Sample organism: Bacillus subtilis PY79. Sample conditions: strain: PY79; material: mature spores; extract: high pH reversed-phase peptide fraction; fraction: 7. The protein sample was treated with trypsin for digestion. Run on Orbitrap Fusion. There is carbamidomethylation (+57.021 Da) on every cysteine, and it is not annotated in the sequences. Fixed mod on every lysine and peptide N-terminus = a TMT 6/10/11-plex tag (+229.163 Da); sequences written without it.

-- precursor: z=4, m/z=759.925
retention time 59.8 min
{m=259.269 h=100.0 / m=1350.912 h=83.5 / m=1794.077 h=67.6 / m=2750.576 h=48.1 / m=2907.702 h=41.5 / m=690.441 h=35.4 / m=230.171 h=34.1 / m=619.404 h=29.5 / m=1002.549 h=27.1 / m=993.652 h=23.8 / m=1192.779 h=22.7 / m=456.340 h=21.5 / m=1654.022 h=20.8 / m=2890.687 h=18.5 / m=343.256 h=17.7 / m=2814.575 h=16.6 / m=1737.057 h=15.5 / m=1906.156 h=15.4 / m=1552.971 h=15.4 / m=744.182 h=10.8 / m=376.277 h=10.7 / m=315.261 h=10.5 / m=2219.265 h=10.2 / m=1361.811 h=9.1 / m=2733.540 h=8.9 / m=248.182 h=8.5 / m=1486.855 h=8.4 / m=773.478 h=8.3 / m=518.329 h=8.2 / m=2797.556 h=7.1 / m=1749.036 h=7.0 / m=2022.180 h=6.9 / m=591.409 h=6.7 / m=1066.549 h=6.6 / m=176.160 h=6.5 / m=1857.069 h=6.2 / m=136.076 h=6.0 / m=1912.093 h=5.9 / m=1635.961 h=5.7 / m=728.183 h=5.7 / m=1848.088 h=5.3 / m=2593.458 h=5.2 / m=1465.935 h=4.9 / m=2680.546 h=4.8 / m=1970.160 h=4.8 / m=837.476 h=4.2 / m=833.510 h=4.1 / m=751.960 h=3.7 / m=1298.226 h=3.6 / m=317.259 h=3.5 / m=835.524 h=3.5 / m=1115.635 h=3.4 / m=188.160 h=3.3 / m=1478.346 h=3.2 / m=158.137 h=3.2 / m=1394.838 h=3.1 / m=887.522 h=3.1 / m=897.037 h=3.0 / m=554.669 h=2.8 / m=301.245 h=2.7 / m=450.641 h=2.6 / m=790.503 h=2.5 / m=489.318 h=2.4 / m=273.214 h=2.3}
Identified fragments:
* 376.277 = y1 +K
* 993.652 = y4 +PYK
* 1350.912 = y5 +K
* 1465.935 = y6 +D
* 489.318 = y6(3+)
* 1552.971 = y7 +S
* 518.329 = y7(3+)
* 1654.022 = y8 +T
* 343.256 = b1 +I
* 456.340 = b2 +L
* 619.404 = b3 +Y
* 690.441 = b4 +A
* 837.476 = b5 +M[Oxidation]
* 1066.549 = b7 +ND
* 1737.057 = y9-CH4SO
* 1794.077 = y10-CH4SO
* 2022.180 = y12-CH4SO
* 773.478 = b5-CH4SO
* 887.522 = b6-CH4SO
* 1002.549 = b7-CH4SO
* 1115.635 = b8-CH4SO
* 315.261 = a1
* 591.409 = a3
* 136.076 = Imm-Y
* 230.171 = whole tag
Candidate peptides:
* ILYAM[Oxidation]NDLGM[Oxidation]TSDKPYKK - secure, 99%
Explained intensity: 52%
Bond coverage: 12 of 17
Observed mass: 3035.671 Da
Order not shown by the fragments: N6-D7, L8-M10, P15-K17